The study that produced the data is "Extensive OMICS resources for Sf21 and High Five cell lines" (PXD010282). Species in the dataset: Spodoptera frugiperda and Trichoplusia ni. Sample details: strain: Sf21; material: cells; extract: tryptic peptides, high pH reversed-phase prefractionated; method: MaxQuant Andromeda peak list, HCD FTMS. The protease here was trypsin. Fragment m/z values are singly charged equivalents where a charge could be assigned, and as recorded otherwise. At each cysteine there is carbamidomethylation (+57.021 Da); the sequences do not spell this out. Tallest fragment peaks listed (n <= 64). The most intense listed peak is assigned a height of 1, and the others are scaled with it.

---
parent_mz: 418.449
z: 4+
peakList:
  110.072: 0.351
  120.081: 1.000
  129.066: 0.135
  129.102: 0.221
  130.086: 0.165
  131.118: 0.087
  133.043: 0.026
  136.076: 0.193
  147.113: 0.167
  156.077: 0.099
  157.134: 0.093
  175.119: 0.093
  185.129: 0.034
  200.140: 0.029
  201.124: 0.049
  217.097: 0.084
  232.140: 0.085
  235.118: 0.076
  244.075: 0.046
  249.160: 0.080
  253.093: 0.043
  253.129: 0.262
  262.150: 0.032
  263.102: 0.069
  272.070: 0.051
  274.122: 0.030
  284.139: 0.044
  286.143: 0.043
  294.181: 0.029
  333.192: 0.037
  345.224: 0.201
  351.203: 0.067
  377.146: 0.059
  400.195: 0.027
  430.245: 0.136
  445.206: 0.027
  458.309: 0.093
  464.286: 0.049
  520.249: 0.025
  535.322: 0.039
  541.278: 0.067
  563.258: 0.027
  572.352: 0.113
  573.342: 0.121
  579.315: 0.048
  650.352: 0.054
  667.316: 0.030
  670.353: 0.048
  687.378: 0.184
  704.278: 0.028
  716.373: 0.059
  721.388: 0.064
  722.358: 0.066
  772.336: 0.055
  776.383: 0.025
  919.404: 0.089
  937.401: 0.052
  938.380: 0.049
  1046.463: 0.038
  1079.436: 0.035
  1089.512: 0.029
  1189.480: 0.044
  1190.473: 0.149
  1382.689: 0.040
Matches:
#1 QCFREYAHDIGFK - 99%
Modified residues: only the fixed ones | Chemical formula: C75H107N21O21S | Monoisotopic mass: 1669.7671 Da | Species: Spodoptera frugiperda | Observed mass: 1669.767 Da
Labelled peaks: 120.081 is imm(F) | 110.072 is imm(H) | 129.102 is y1-H2O | 136.076 is imm(Y) | 147.113 is y1 | 130.086 is y1-NH3 | 1190.473 is b9-NH3 | 351.203 is y3 | 716.373 is y6 | 937.401 is b7-H2O | 272.070 is b2-NH3 | 938.380 is b7-NH3 | 464.286 is y4 | 579.315 is y5 | 1189.480 is b9-H2O | 253.093 is HD internal | 1382.689 is y11 | 333.192 is y3-H2O | 294.181 is y2 | 704.278 is b5-NH3 | 133.043 is imm(C(cam)) | 520.249 is REYA internal